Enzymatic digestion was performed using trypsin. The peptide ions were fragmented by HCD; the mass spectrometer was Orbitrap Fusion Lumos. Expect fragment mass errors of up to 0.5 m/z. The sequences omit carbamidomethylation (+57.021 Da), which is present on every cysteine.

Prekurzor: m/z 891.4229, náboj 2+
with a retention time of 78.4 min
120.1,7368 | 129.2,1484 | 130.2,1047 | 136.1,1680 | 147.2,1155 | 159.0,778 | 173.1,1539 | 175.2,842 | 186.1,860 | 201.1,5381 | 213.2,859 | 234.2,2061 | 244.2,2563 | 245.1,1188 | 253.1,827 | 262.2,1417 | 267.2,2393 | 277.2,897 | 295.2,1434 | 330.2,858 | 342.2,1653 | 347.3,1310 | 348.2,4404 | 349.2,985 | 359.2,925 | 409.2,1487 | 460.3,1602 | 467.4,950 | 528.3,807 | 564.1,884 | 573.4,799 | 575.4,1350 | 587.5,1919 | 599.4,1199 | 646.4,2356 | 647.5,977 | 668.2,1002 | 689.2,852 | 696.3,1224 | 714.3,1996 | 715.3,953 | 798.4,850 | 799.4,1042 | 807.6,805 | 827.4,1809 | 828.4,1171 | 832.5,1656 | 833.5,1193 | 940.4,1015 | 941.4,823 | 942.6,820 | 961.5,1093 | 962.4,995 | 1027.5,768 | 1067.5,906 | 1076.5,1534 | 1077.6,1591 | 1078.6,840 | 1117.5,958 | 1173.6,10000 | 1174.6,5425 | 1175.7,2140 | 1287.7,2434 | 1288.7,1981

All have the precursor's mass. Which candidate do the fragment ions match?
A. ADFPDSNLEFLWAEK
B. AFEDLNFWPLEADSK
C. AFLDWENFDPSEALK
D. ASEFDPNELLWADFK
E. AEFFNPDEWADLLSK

AEFFNPDEWADLLSK, candidate E.

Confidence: 0.99
Annotated peaks: 147.2 [y(1) +K], 234.2 [y(2) +S], 347.3 [y(3) +L], 460.3 [y(4) +L], 575.4 [y(5) +D], 646.4 [y(6) +A], 832.5 [y(7) +W], 961.5 [y(8) +E], 1076.5 [y(9) +D], 1173.6 [y(10) +P], 587.5 [y(10)++], 1287.7 [y(11) +N], 201.1 [b(2) +AE], 348.2 [b(3) +F], 129.2 [y(1)-H2O], 689.2 [b(6)-NH3], 173.1 [a(2)], 330.2 [y(3)-NH3 or b(3)-H2O], 120.1 [Imm-F], 159.0 [Imm-W], 647.5 [y(6) iso1], 1174.6 [y(10) iso1], 1288.7 [y(11) iso1]